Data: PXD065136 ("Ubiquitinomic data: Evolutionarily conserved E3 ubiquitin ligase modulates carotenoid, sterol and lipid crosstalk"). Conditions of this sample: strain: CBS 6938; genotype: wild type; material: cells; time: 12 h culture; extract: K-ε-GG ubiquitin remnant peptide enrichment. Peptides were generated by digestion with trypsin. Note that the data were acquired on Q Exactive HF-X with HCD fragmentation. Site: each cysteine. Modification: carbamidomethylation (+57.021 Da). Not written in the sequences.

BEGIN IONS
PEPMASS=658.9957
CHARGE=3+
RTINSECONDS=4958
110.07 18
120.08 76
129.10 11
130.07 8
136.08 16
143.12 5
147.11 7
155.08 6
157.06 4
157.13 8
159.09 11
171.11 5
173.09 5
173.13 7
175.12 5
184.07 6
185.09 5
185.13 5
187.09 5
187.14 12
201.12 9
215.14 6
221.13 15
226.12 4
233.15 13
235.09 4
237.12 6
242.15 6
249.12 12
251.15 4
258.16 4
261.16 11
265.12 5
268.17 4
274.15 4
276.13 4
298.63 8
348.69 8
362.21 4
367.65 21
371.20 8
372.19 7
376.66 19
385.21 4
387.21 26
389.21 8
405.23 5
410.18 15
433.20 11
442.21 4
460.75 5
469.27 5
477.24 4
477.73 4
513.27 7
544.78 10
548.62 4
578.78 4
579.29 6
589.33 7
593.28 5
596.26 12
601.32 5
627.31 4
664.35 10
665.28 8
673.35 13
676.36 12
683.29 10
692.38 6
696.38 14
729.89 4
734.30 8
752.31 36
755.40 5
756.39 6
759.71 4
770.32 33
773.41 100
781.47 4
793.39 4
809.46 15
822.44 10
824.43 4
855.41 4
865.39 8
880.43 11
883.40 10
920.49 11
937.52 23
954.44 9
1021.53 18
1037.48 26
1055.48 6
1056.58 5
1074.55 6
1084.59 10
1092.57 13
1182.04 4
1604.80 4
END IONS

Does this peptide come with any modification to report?
Negative.

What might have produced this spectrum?
HGSGAWSSIATFPSSLQNK
Chance of being right: 0.99
Could also be: none

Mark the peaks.
| m/z | ion |
|---|---|
| 147.11 | y1 |
| 261.16 | y2 |
| 389.21 | y3 |
| 589.33 | y5 |
| 676.36 | y6 |
| 773.41 | y7 |
| 387.21 | y7^2 |
| 920.49 | y8 |
| 460.75 | y8^2 |
| 1021.53 | y9 |
| 1092.57 | y10 |
| 410.18 | b5 |
| 596.26 | b6 |
| 298.63 | b6^2 |
| 683.29 | b7 |
| 770.32 | b8 |
| 883.40 | b9 |
| 442.21 | b9^2 |
| 954.44 | b10 |
| 477.73 | b10^2 |
| 1055.48 | b11 |
| 129.10 | y1-18 |
| 371.20 | y3-18 |
| 372.19 | y3-17 |
| 755.40 | y7-18 |
| 756.39 | y7-17 |
| 1074.55 | y10-18 |
| 665.28 | b7-18 |
| 752.31 | b8-18 |
| 376.66 | b8-18^2 |
| 865.39 | b9-18 |
| 433.20 | b9-18^2 |
| 1037.48 | b11-18 |
| 855.41 | a9 |
| 155.08 | AT-18 internal |
| 157.13 | IA-28 internal |
| 173.09 | AT internal |
| 173.13 | SI-28 internal |
| 185.09 | PS internal |
| 185.13 | IA internal |
| 201.12 | SI internal |
| 221.13 | TF-28 internal |
| 242.15 | LQ internal |
| 249.12 | TF internal |
| 385.21 | PSSL internal |
| 513.27 | PSSLQ internal |
| 627.31 | PSSLQN internal |
| 110.07 | immonium H |
| 120.08 | immonium F |
| 159.09 | immonium W |